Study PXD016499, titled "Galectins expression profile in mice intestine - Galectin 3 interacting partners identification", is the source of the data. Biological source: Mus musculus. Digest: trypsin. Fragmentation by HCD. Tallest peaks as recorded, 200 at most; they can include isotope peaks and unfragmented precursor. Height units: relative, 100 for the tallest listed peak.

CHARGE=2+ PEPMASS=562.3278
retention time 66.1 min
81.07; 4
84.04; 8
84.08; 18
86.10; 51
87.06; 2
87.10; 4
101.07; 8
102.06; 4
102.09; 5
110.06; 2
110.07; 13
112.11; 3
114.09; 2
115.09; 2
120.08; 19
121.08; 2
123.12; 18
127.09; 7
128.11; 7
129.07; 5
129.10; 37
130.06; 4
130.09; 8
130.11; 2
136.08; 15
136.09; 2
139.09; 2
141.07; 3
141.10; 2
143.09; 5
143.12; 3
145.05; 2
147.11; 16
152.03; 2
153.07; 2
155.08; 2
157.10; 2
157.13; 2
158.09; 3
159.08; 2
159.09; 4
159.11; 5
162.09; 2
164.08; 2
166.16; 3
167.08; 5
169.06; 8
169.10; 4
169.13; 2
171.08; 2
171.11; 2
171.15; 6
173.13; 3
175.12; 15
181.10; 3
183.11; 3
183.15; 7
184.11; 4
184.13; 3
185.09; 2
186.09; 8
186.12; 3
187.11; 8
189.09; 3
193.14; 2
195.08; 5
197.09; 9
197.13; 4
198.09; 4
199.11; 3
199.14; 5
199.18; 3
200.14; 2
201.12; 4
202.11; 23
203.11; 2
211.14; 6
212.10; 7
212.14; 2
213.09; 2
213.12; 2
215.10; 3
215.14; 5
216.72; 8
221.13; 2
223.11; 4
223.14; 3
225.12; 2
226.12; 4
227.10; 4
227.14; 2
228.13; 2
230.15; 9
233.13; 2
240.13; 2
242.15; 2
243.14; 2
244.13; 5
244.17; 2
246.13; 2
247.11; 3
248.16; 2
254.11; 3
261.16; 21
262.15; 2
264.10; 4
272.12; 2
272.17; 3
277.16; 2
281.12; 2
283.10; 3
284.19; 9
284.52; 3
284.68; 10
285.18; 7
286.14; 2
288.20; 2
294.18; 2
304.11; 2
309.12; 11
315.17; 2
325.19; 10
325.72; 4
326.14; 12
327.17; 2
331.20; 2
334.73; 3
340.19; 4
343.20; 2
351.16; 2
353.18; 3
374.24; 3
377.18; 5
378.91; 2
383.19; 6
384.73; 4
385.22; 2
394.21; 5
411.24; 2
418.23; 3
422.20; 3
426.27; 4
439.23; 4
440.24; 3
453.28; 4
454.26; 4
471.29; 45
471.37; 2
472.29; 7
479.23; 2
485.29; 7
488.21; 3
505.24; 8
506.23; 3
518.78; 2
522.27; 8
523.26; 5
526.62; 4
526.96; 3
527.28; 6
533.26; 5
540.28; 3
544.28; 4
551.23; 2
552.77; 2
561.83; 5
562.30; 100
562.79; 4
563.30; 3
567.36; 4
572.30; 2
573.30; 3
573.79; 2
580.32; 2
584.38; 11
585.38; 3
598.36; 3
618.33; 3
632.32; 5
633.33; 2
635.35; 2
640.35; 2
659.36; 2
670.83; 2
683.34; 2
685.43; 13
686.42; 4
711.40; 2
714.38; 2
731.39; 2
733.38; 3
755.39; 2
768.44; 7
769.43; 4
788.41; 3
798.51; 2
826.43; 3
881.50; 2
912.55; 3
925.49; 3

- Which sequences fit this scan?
  1) (+26)-QGNLTLPLNK (confidence 0.85)

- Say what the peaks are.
  84.04 (imm Q-17) | 84.08 (imm K-17) | 86.10 (imm L/I) | 87.06 (imm N) | 87.10 (imm L/I 13C) | 101.07 (imm Q) | 127.09 (a1) | 129.10 (y1-18) | 130.09 (y1-17) | 130.11 (y1-18 13C) | 147.11 (y1) | 155.08 (b1) | 184.11 (a2) | 195.08 (b2-17) | 212.10 (b2) | 244.13 (y2-17) | 261.16 (y2) | 309.12 (b3-17) | 325.19 (PLN internal) | 326.14 (b3) | 374.24 (y3) | 411.24 (a4) | 422.20 (b4-17) | 439.23 (b4) | 454.26 (y4-17) | 471.29 (y4) | 472.29 (y4 13C) | 485.29 (y9^2) | 522.27 (b5-18) | 540.28 (b5) | 584.38 (y5) | 585.38 (y5 13C) | 635.35 (b6-18) | 685.43 (y6) | 733.38 (b7-17) | 798.51 (y7) | 912.55 (y8)

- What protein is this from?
  NAD kinase 2, mitochondrial (Nadk2, Q8C5H8), residues 351 to 360.

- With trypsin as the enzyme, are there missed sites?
  Count: 0.

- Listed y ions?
  y1, y2, y3, y4, y5, y6, y7, y8 and y9.